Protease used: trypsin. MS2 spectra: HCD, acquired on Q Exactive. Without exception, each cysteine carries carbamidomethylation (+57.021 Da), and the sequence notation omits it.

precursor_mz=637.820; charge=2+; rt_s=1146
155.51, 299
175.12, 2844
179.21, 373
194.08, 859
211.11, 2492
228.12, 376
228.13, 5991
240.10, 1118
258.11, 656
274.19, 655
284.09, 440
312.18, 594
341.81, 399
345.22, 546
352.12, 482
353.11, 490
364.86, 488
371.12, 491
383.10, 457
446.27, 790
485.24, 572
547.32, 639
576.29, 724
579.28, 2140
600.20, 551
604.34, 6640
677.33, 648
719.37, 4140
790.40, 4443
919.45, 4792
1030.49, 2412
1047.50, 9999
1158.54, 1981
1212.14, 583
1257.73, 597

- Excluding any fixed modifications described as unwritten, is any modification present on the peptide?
  The answer is no.

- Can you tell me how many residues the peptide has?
  12 amino acid residues.

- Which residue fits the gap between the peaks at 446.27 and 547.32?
  The interval measures 101.05 and matches threonine (T), residue mass 101.05.

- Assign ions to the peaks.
  y1+ = 175.12 | b2-NH3+ = 211.11 | b2+ = 228.13 | int QE-H2O = 240.10 | int QE = 258.11 | y2+ = 274.19 | y3+ = 345.22 | y4+ = 446.27 | b4+ = 485.24 | y5+ = 547.32 | y11-H2O++ = 579.28 | y6+ = 604.34 | y7+ = 719.37 | y8+ = 790.40 | y9+ = 919.45 | y10-NH3+ = 1030.49 | y10+ = 1047.50 | y11-NH3+ = 1158.54

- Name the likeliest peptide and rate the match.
  VQQEADGTTAVR (99%)

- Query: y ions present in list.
  y1, y2, y3, y4, y5, y6, y7, y8, y9 and y10.

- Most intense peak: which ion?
  Peak at m/z 1047.50, assigned y10+: the last 10 residues (QEADGTTAVR), charge 1+.